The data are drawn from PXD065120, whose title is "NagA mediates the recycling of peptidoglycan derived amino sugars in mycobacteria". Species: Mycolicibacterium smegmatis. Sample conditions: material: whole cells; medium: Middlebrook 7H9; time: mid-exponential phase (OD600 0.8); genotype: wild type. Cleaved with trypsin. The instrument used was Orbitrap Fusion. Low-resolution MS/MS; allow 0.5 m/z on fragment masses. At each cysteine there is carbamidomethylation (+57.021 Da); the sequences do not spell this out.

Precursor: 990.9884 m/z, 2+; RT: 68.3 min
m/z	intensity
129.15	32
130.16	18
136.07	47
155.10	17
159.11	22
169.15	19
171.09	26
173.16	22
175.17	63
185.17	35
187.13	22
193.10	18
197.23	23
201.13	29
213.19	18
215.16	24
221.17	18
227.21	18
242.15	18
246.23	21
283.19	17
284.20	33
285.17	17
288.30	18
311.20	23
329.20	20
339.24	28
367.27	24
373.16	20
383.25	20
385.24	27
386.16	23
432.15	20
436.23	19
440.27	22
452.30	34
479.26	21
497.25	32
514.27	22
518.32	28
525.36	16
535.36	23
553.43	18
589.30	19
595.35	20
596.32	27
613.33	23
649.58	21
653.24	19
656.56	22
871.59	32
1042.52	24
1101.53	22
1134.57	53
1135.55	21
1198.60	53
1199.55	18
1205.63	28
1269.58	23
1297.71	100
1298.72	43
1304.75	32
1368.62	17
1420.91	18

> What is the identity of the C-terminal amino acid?
Arginine (R)

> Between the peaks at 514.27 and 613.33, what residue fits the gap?
Gap 99.06: valine (V), residue mass 99.07.

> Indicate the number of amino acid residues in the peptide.
19 residues in total.

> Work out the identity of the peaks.
b2+ at 129.15; immonium Y at 136.07; y1+ at 175.17; b4-H2O+ at 311.20; b4+ at 329.20; b6-NH3+ at 497.25; b6+ at 514.27; y4-NH3+ at 535.36; b7-H2O+ at 595.35; b7-NH3+ at 596.32; b7+ at 613.33; y5+ at 653.24; y9+ at 1101.53; y10+ at 1198.60; y10+ isotope at 1199.55; y11+ at 1269.58; y12+ at 1368.62

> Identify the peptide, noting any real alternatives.
* AGVTANVVAPGYIDTEM(ox)TR: 0.99

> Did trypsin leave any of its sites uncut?
No missed sites.